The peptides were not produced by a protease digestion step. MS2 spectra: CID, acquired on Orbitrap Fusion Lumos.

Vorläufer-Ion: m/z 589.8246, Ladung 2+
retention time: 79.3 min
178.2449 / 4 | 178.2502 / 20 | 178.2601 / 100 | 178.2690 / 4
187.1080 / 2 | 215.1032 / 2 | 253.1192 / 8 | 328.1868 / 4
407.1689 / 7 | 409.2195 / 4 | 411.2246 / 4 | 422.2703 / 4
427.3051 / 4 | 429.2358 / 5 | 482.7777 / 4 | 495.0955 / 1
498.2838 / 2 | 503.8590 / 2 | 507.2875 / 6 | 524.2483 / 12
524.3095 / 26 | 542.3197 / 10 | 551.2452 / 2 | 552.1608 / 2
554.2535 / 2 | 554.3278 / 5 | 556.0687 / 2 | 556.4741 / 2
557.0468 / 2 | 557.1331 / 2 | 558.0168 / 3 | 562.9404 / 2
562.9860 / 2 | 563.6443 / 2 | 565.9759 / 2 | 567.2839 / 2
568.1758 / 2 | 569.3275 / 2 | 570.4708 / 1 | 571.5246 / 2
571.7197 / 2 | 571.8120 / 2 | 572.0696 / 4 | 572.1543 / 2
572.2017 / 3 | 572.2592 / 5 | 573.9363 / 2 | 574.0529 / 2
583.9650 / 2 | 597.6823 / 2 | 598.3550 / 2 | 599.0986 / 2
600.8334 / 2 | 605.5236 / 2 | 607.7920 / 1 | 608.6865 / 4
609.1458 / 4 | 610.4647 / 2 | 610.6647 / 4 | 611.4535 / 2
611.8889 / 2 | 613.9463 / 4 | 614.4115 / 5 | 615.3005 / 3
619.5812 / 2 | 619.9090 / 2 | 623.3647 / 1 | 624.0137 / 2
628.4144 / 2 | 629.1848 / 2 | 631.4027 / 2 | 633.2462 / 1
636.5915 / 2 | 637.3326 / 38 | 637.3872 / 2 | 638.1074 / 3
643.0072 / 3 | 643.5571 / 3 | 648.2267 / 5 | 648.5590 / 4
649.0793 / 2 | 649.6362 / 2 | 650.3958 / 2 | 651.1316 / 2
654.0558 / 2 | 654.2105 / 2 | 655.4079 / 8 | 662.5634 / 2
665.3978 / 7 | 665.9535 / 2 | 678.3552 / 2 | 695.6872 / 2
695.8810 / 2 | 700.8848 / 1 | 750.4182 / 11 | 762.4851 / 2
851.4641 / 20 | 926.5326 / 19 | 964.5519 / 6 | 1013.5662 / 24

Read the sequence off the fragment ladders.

Precursor: m/z 589.8246; charge: 2+; neutral mass: 1177.635 Da.

We read the y series from the C-terminus, starting from water plus a proton (19.018):
y2 253.1192: +234.1014 = possibly A + Y, or F + S, or H + P
y3 409.2195: +156.1003 = R
y4 524.2483: +115.0288 = D
y5 637.3326: +113.0843 = L/I
y6 750.4182: +113.0856 = L/I
y7 851.4641: +101.0459 = T
y8 964.5519: +113.0878 = L/I
Last y ion to MH+: 214.09 = possibly D + V

b series | from N-terminus | start H+ (1.007):
b2 215.1032: +214.0959 = possibly D + V
b3 328.1868: +113.0836 = L/I
b4 429.2358: +101.0490 = T
b5 542.3197: +113.0839 = L/I
b6 655.4079: +113.0882 = L/I
b8 926.5326: +271.1247 = possibly D + R
b9 1013.5662: +87.0336 = S
Interval from the last b ion to the full peptide (MH+ less H2O): 147.07 = F

Sequence with mass gaps: [gap 214.0959]LTLLDRSF. Read L as L or I.

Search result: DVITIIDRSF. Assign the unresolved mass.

214.0959 Da is DV, whose residues add up to 214.095.
The peptide's calculated mass is 1177.634 Da.

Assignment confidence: high
Identified fragments: a2 187.1080; b2 215.1032; y2 253.1192; b3 328.1868; y3 409.2195; b4-H2O 411.2246; b4 429.2358; y8++ 482.7777; b9-H2O++ 498.2838; b9++ 507.2875; y4 524.2483; b5-H2O 524.3095; b5 542.3197; y5 637.3326; b6 655.4079; y6 750.4182; y7 851.4641; b8 926.5326; y8 964.5519; b9 1013.5662